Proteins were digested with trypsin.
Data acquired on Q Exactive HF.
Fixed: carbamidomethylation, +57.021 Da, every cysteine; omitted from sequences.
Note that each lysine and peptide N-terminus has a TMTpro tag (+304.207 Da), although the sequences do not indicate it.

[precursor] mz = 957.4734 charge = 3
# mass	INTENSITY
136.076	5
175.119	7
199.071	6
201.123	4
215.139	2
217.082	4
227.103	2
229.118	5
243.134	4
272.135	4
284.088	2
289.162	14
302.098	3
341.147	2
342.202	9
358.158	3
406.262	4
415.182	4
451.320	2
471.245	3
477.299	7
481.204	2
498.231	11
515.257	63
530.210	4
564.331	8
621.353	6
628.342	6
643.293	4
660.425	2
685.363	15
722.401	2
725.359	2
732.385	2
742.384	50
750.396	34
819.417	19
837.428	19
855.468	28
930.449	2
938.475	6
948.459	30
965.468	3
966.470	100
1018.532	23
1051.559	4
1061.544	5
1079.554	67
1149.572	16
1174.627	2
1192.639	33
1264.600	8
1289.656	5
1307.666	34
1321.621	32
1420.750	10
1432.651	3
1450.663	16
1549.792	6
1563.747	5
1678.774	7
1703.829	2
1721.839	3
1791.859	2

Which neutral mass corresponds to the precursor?
2869.398 Da, from (m/z − 1.00728) × 3.

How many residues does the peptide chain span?
It contains 24 residues.

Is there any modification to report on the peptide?
None.

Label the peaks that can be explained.
imm Y = 136.076; y1 = 175.119; int. ES-H2O = 199.071; int. LD-CO = 201.123; int. EI-CO = 215.139; int. ES = 217.082; int. PE = 227.103; int. LD = 229.118; int. EI = 243.134; y2-NH3 = 272.135; int. EGD-H2O = 284.088; y2 = 289.162; int. EGD = 302.098; int. PEN = 341.147; int. ILD = 342.202; b1 = 406.262; int. DLEG = 415.182; int. EILD = 471.245; b2 = 477.299; y4-NH3 = 498.231; y4 = 515.257; b3 = 564.331; b4 = 621.353; y5 = 628.342; y6 = 685.363; a5 = 722.401; y7-NH3 = 725.359; b5-H2O = 732.385; y7 = 742.384; b5 = 750.396; b6-H2O = 819.417; b6 = 837.428; y8 = 855.468; a7 = 938.475; b7-H2O = 948.459; b7 = 966.470; y9 = 1018.532; a8 = 1051.559; b8-H2O = 1061.544; b8 = 1079.554; y10 = 1149.572; b9-H2O = 1174.627; b9 = 1192.639; y11 = 1264.600; b10-H2O = 1289.656; b10 = 1307.666; y12 = 1321.621; b11 = 1420.750; y13-H2O = 1432.651; y13 = 1450.663; b12 = 1549.792; y14 = 1563.747; y15 = 1678.774; b14-H2O = 1703.829; b14 = 1721.839; y16 = 1791.859

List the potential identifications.
TASGESEILDLEGDMYLGGLPENR
ID confidence: 99%